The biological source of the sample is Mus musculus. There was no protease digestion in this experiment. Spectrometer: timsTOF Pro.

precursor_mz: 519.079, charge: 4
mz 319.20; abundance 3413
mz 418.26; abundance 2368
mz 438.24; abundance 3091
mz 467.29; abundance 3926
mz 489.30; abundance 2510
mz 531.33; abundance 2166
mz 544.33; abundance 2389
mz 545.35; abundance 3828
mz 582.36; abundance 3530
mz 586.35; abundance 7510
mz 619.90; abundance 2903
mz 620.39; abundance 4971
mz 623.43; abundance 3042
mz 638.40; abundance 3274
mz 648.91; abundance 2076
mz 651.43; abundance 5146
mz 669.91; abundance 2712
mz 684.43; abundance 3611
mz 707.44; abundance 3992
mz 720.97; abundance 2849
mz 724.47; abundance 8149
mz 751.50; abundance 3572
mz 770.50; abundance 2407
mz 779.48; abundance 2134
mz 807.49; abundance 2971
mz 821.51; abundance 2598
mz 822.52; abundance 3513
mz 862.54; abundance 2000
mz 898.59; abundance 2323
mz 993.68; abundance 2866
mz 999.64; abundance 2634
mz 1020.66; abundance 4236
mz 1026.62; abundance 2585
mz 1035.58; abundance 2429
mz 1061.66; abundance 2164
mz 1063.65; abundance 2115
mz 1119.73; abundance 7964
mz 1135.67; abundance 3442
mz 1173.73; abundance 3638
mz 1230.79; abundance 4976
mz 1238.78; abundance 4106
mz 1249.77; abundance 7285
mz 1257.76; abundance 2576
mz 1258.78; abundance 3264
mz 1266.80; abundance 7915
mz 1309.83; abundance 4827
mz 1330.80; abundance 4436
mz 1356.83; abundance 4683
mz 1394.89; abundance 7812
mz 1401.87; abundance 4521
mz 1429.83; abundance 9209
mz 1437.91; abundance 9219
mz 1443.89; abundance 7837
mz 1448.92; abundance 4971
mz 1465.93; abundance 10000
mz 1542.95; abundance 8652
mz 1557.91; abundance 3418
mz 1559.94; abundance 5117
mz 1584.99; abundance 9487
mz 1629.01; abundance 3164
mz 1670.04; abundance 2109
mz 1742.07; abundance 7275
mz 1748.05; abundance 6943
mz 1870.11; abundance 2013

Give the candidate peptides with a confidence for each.
1) LVLYFKLRPKKTPAVKAT [99%]

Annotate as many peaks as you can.
m/z 319.20: y3
m/z 418.26: y4
m/z 586.35: y6
m/z 1309.83: y12
m/z 1437.91: y13
m/z 1748.05: y15
m/z 489.30: b4
m/z 1258.78: b10
m/z 1584.99: b13

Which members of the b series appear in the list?
b4, b10 and b13.

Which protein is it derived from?
ATP synthase F(0) complex subunit k, mitochondrial (Atp5mk, Q78IK2), residues 41 to 58.

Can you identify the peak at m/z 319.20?
The m/z 319.20 peak is y3, meaning the last 3 residues (KAT), charge 1+.